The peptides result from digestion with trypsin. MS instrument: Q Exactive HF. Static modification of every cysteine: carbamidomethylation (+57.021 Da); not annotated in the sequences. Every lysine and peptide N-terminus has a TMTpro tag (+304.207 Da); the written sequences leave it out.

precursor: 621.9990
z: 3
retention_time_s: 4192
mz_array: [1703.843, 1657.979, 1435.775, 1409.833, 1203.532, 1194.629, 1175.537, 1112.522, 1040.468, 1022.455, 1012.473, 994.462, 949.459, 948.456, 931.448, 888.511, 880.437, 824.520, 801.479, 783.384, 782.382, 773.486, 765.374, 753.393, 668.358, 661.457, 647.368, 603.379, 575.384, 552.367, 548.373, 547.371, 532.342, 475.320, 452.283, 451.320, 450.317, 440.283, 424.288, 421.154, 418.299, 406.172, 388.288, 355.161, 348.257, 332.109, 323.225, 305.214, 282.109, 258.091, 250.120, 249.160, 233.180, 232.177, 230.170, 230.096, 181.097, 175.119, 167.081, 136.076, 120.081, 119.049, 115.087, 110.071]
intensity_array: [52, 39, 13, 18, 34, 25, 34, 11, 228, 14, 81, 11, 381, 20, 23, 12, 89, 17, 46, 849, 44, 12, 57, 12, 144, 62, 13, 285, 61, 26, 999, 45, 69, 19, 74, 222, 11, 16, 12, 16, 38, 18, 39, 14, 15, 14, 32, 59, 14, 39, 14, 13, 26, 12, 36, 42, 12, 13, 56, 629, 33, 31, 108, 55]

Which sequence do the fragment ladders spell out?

Neutral precursor mass: 1862.975 Da, from m/z 621.9990 at charge 3+.

The y series goes from the C-terminus, and its starting value is water plus a proton (19.018):
y1 451.320: +432.302 = K(+304.21)
y2 548.373: +97.053 = P
y3 661.457: +113.084 = L/I
y4 824.520: +163.063 = Y
What is left from the last y ion to MH+: 1039.46 = a stretch that the mass alone does not identify

The b series goes from the N-terminus, and its starting value is a proton (1.007):
b1 452.283: +451.276 = F with the terminal +304.21
b3 668.358: +216.075 = a gap, perhaps D + T, or E + S
b4 783.384: +115.026 = D
b5 880.437: +97.053 = P
b6 1040.468: +160.031 = C(+57.02)
b7 1203.532: +163.064 = Y
From the final b ion to the full peptide (MH+, water subtracted): 642.44 = a stretch that the mass alone does not identify

Partial sequence: F<216.075>DPCYLPK. L stands for leucine or isoleucine, which have the same mass.

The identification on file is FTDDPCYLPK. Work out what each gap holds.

TD weighs 216.075, for the gap of 216.075.
Its calculated mass is 1862.973 Da, and the precursor gives 1862.975.

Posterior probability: 99%
What each peak is: 451.320 -> y(1) +K | 548.373 -> y(2) +P | 661.457 -> y(3) +L | 824.520 -> y(4) +Y | 452.283 -> b(1) +F | 668.358 -> b(3) +TD | 783.384 -> b(4) +D | 880.437 -> b(5) +P | 1040.468 -> b(6) +C | 1203.532 -> b(7) +Y | 765.374 -> b(4)-H2O | 1022.455 -> b(6)-H2O | 424.288 -> a(1) | 1012.473 -> a(6) | 1175.537 -> a(7) | 230.096 -> internal PC-CO | 258.091 -> internal PC | 332.109 -> internal TDD | 421.154 -> internal PCY | 120.081 -> imm. F | 136.076 -> imm. Y | 305.214 -> tag ion